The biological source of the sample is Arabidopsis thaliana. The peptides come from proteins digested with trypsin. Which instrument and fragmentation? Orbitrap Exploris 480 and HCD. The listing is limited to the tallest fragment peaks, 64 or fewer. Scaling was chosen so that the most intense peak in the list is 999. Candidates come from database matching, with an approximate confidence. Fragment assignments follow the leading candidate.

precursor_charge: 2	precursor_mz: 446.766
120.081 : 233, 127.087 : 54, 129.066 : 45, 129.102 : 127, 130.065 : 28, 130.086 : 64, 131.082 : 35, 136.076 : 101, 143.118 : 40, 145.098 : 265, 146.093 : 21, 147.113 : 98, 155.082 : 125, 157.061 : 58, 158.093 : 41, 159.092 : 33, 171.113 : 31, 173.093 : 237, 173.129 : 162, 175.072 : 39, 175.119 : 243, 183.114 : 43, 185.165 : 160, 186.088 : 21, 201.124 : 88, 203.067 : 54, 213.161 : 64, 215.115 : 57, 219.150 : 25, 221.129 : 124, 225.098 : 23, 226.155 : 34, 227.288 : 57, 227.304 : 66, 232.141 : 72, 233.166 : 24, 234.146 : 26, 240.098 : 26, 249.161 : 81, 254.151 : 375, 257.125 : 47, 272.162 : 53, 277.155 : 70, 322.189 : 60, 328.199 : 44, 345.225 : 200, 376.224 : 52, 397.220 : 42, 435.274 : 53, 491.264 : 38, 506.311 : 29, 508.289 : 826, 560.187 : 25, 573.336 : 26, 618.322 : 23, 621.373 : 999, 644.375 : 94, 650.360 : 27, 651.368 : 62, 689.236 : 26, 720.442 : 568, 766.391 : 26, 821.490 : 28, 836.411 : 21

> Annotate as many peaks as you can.
175.119 y1 +R | 232.141 y2 +G | 345.225 y3 +I | 508.289 y4 +Y | 621.373 y5 +L | 720.442 y6 +V | 821.490 y7 +T | 173.093 b2 +AT | 272.162 b3 +V | 158.093 y1-NH3 | 215.115 y2-NH3 | 328.199 y3-NH3 | 491.264 y4-NH3 | 155.082 b2-H2O | 254.151 b3-H2O | 145.098 a2 | 143.118 internal IG-CO | 171.113 internal IG | 173.129 internal TV-CO | 183.114 internal TV-H2O | 185.165 internal VL-CO | 201.124 internal TV | 213.161 internal VL | 249.161 internal LY-CO | 277.155 internal LY | 376.224 internal VLY | 136.076 immonium Y

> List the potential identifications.
#1 ATVLYIGR [very high, 99%]

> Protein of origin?
AT5g04600/T32M21_200 (T32M21_200, Q9LZ65), residues 59 to 66.

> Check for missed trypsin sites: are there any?
No.

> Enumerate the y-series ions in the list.
y1, y2, y3, y4, y5, y6 and y7.

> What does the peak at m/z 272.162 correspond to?
The signal at m/z 272.162 corresponds to b3, namely the first 3 residues (ATV), charge 1+.